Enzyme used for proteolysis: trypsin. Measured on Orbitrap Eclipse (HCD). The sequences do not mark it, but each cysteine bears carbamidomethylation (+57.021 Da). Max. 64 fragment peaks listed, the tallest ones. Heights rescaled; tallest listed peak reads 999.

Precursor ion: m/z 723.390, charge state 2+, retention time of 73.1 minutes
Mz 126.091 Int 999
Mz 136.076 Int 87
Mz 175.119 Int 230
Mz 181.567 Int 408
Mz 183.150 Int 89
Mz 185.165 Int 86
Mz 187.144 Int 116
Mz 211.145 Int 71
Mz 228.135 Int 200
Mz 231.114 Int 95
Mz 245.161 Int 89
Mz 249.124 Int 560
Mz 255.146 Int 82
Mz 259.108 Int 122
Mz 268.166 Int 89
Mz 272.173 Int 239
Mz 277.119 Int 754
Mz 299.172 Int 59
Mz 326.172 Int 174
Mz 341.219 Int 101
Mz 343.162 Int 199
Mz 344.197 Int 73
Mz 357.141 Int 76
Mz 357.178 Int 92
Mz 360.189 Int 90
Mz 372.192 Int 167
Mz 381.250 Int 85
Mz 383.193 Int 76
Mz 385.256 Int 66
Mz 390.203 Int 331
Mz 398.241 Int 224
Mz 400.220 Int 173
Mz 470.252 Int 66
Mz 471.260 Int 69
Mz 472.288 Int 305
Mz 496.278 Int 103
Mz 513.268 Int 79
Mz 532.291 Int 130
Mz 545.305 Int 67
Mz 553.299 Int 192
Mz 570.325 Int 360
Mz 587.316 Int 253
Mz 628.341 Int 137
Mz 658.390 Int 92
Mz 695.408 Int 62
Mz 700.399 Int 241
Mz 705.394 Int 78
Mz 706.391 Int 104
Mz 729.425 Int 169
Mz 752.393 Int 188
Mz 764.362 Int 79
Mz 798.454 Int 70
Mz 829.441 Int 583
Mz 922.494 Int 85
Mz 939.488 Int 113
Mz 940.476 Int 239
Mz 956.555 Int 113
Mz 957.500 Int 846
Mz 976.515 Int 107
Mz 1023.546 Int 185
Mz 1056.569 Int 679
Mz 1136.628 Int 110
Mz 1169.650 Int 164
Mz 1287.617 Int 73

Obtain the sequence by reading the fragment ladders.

In neutral form, the 2+ precursor at m/z 723.390 has a mass of 1444.765 Da.

y ions, from the C-terminus, starting at water plus a proton (19.018):
y1 175.119: +156.101 = R
y2 272.173: +97.054 = P
y3 385.256: +113.083 = L/I
y4 472.288: +87.032 = S
y5 587.316: +115.028 = D
y6 700.399: +113.083 = L/I
y7 829.441: +129.042 = E
y8 957.500: +128.059 = Q
y9 1056.569: +99.069 = V
y10 1169.650: +113.081 = L/I
Step from the final y ion to the whole peptide (MH+): 276.12 = a gap that may be E + F (this step gives no order)

b series from the N-terminal end, starting value H+ (1.007):
b2 277.119: +276.112 = a gap that may be E + F (this step gives no order)
b3 390.203: +113.084 = L/I

Together the steps give <276.112>LVQELDSLPR, with each open stretch written as its mass. I and L are not distinguished.

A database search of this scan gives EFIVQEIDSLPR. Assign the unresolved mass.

- EF: calculated 276.111, observed 276.112
The whole peptide comes to 1444.756 Da, against 1444.765 measured.

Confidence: almost certain, 99%
Matched peaks: 175.119 y1 | 183.150 LP-CO internal | 211.145 LP internal | 228.135 VQ internal | 249.124 a2 | 255.146 y2-NH3 | 259.108 b2-H2O | 272.173 y2 | 277.119 b2 | 341.219 IVQ internal | 357.178 VQE internal | 372.192 b3-H2O | 385.256 y3 | 390.203 b3 | 470.252 y8-H2O++ | 471.260 b4-H2O | 472.288 y4 | 587.316 y5 | 700.399 y6 | 829.441 y7 | 939.488 y8-H2O | 940.476 y8-NH3 | 957.500 y8 | 1056.569 y9 | 1169.650 y10